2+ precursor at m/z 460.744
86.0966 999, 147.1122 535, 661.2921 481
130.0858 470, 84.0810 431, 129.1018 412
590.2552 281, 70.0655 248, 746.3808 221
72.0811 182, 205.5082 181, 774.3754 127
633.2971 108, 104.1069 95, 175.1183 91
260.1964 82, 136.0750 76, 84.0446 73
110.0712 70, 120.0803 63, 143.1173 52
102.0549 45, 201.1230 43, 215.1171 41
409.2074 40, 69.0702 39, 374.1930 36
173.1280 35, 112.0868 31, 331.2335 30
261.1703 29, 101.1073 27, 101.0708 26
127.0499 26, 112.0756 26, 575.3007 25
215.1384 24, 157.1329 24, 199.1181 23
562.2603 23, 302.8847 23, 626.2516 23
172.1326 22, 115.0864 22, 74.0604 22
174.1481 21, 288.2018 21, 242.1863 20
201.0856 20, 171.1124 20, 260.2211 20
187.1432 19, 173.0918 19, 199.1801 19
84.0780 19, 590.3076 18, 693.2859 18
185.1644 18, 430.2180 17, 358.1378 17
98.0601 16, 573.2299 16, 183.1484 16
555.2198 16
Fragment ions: 84.0446 (imm(E-H2O)); 84.0810 (imm(K-NH3)); 86.0966 (imm(L/I)); 101.1073 (imm(K)); 102.0549 (imm(E)); 112.0868 (imm(R-NH3)); 120.0803 (imm(F)); 129.1018 (y1-H2O); 130.0858 (y1-NH3); 147.1122 (y1); 173.0918 (int(EA-CO)); 199.1181 (b1); 201.0856 (int(EA)); 242.1863 (y2-H2O); 260.1964 (y2); 331.2335 (y3); 562.2603 (a4); 573.2299 (b4-NH3); 575.3007 (y5); 590.2552 (b4); 633.2971 (a5); 661.2921 (b5); 746.3808 (a6); 774.3754 (b6)
Top candidate: [+42.0106]-RFDEAIK
Confidence: 0.85
Mods: acetylation on the N-terminus | Monoisotopic mass: 919.4763 Da | Matched intensity: 72% | Protein's organism: Mus musculus | Neutral mass: 919.473 Da

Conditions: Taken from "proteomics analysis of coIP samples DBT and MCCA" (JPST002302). This sample is of Mus musculus origin. Sample conditions: treatment: anti-MCCA antibody pull-down. Digest: trypsin. Spectra were acquired by HCD fragmentation; the instrument was Q Exactive.